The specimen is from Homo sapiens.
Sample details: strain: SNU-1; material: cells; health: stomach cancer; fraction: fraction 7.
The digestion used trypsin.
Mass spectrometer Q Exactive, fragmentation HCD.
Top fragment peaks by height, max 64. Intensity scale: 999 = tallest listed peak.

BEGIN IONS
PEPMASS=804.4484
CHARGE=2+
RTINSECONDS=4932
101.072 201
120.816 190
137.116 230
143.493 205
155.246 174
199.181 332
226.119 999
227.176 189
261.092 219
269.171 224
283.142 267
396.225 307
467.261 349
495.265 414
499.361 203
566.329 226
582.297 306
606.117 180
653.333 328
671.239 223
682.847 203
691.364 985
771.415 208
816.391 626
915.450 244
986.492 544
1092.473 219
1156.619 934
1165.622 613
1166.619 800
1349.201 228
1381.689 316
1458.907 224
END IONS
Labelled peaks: imm. Q 101.072, y1-H2O 137.116, a2 199.181, internal PQ 226.119, b2 227.176, y2 269.171, internal PQG 283.142, internal LPQG 396.225, internal PQGLA 467.261, y4 495.265, internal PQGLAV 566.329, y5 582.297, y6 653.333, y13-NH3++ 682.847, y13++ 691.364, y7 816.391, y8 915.450, y9 986.492, y11 1156.619
Sequence: LLPQGLAVYASPENK[Label:13C(6)15N(2)] (confident, 99%)
Modified residues: a heavy SILAC label on K15; Calculated mass: 1606.8810 Da; Bond coverage: 9 of 14; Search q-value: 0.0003; Protein match: Large ribosomal subunit protein bL9m (MRPL9, Q9BYD2); Residues: 123-137; Protein's organism: Homo sapiens; Precursor neutral mass: 1606.882 Da; Order not shown by the fragments: P3-Q4, G5-L6, P12-E13, N14-K15